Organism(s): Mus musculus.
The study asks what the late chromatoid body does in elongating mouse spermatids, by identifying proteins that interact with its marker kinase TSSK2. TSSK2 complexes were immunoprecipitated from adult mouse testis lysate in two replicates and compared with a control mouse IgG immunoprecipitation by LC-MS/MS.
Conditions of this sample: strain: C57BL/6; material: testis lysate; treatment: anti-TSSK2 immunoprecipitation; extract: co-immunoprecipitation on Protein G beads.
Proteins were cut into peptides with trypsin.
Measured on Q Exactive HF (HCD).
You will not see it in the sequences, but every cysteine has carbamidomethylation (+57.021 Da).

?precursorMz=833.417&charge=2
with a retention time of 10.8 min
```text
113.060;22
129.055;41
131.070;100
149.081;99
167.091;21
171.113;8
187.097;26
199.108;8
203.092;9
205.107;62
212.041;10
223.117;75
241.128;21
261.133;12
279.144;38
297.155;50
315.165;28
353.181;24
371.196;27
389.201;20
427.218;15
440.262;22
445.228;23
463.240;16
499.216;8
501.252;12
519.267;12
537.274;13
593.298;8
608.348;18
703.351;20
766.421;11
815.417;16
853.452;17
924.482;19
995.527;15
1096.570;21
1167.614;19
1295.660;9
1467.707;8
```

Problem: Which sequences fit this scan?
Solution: TPGN[+0.9840]QATAASGTPAPPAR
Estimated confidence: high
Alternative assignments: TPGNQ[+0.9840]ATAASGTPAPPAR (very low)
Same sequence; the site is what is uncertain.

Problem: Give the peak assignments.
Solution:
- 171.11: a2
- 199.11: b2
- 440.26: y4
- 499.22: b5
- 608.35: y6
- 766.42: y8
- 853.45: y9
- 924.48: y10
- 995.53: y11
- 1096.57: y12
- 1167.61: y13
- 1295.66: y14
- 1467.71: y16

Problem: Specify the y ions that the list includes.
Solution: y4, y6, y8, y9, y10, y11, y12, y13, y14 and y16.

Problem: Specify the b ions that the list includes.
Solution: b2 and b5.